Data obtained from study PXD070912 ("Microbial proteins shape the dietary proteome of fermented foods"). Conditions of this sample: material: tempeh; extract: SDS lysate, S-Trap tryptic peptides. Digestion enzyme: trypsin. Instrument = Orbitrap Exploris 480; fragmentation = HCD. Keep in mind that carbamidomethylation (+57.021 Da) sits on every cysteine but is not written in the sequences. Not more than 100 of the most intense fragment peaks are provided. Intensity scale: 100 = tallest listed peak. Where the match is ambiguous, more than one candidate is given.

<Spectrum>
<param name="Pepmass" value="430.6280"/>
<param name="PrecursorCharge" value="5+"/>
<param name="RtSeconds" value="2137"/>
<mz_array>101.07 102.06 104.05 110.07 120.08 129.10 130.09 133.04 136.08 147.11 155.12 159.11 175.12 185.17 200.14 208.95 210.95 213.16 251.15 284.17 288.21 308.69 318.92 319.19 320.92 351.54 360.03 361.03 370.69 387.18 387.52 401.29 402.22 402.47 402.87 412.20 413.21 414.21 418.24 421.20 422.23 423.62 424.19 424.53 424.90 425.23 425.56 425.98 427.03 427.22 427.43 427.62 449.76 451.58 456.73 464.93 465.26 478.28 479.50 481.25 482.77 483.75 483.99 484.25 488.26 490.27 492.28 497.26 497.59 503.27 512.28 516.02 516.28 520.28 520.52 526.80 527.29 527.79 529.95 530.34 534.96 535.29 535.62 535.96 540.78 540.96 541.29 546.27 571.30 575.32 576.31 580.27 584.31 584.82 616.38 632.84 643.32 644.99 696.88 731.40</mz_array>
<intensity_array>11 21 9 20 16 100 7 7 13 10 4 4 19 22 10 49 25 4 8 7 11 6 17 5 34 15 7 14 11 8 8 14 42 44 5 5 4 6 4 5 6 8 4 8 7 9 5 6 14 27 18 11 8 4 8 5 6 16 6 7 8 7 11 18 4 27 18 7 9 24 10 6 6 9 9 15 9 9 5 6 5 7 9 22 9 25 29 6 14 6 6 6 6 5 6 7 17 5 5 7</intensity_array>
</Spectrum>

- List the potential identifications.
  1) AKQYAKEYDHQEKELIR (prob. 0.99)

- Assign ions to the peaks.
  - y1, 175.12
- y2, 288.21
- y3, 401.29
- y4, 530.34
- y8^2+, 526.80
- y8^3+, 351.54
- y9^2+, 584.31
- y12^3+, 529.95
- b2, 200.14
- b10^3+, 412.20
- y7-NH3^2+, 449.76
- p-H2O^5+, 427.03
- p-NH3^5+, 427.22
- imm Q, 101.07
- imm E, 102.06
- imm H, 110.07
- imm Y, 136.08
- p-NH3^5+ isotope, 427.43

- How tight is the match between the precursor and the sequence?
  Error +3.4 ppm vs. calculated m/z 430.6265.

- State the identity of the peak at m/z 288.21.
  The peak at m/z 288.21 is assigned to y2, which represents the last 2 residues (IR), charge 1+.